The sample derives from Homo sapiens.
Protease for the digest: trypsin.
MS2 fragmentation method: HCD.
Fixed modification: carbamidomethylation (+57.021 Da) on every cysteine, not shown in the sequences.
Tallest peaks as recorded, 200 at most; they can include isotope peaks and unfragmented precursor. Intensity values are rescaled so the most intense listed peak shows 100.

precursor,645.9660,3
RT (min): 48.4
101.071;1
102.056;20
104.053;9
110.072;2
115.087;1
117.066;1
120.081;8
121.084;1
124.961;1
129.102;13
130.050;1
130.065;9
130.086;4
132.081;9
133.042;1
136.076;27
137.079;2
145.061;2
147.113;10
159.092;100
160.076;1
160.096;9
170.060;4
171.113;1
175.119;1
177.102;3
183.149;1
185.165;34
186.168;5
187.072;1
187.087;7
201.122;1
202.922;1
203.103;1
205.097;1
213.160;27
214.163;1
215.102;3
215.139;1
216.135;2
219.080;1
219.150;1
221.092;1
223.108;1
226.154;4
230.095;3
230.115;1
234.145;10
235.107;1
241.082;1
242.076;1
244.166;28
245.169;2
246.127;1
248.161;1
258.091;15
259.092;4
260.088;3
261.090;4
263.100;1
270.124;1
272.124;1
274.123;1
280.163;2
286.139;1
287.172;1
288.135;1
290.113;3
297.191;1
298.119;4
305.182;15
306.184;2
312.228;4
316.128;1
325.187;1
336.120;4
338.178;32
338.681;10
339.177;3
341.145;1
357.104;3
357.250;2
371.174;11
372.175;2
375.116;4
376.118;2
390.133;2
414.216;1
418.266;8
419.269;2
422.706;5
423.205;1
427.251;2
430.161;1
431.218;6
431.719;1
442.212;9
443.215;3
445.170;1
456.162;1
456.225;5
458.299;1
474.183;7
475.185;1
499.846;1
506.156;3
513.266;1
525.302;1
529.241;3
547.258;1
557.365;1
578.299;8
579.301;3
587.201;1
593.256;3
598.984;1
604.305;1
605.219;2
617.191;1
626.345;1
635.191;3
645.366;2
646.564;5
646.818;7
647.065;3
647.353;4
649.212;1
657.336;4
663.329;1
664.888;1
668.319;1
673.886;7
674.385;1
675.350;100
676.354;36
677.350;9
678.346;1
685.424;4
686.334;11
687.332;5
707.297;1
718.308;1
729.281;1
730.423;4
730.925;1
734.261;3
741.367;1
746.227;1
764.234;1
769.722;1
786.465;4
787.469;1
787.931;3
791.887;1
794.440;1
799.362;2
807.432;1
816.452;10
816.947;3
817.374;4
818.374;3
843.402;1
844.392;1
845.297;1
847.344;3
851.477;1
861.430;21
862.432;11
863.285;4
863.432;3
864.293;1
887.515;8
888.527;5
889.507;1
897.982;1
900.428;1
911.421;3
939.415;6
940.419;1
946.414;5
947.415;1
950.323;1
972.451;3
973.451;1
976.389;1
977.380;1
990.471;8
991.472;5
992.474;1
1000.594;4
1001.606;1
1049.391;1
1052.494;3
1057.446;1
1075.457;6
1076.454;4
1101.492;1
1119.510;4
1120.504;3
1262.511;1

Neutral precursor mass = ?
M = (m/z − 1.00728) × 3 = 1934.876 Da.

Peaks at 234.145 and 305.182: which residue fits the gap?
Observed difference: 71.037. Matching residue: alanine (A). Residue mass: 71.037.

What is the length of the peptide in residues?
17 residues.

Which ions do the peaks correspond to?
147.113 y1+; 234.145 y2+; 305.182 y3+; 418.266 y4+; 578.299 y5+; 675.350 y6+; 338.178 y6++; 861.430 y7+; 431.218 y7++; 990.471 y8+; 1119.510 y9+; 213.160 b2+; 312.228 b3+; 427.251 b4+; 686.334 b7+; 817.374 b8+; 946.414 b9+; 1075.457 b10+; 129.102 y1-H2O+; 130.086 y1-NH3+; 216.135 y2-H2O+; 287.172 y3-H2O+; 201.122 y4-NH3++; 657.336 y6-H2O+; 422.706 y7-NH3++; 668.319 b7-H2O+; 799.362 b8-H2O+; 1057.446 b10-H2O+; 185.165 a2+; 117.066 int(GS-CO); 145.061 int(GS); 215.102 int(VD); 230.095 int(PC-CO); 241.082 int(EE-H2O); 242.076 int(DGS-H2O); 246.127 int(CI-CO); 258.091 int(PC); 259.092 int(EE); 260.088 int(DGS); 261.090 int(ME); 272.124 int(VDG); 274.123 int(CI); 288.135 int(EW-CO); 298.119 int(EW-H2O); 316.128 int(EW); 371.174 int(PCI); 375.116 int(DGSD); 376.118 int(DME); 390.133 int(MEE); 442.212 int(PCIA); 445.170 int(EEW); 529.241 int(PCIAS); 102.056 immonium E; 104.053 immonium M; 133.042 immonium C(cam); 159.092 immonium W; 160.096 immonium W isotope; 186.168 a2+ isotope; 214.163 b2+ isotope; 306.184 y3+ isotope; 338.681 y6++ isotope; 372.175 int(PCI) isotope; 419.269 y4+ isotope; 423.205 y7-NH3++ isotope; 431.719 y7++ isotope; 443.215 int(PCIA) isotope; 579.301 y5+ isotope; 676.354 y6+ isotope; 687.332 b7+ isotope; 818.374 b8+ isotope; 862.432 y7+ isotope; 863.432 y7+ 2nd isotope; 947.415 b9+ isotope; 991.472 y8+ isotope; 992.474 y8+ 2nd isotope; 1076.454 b10+ isotope; 1120.504 y9+ isotope

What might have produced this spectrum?
VIVDGSDMEEWPCIASK 0.99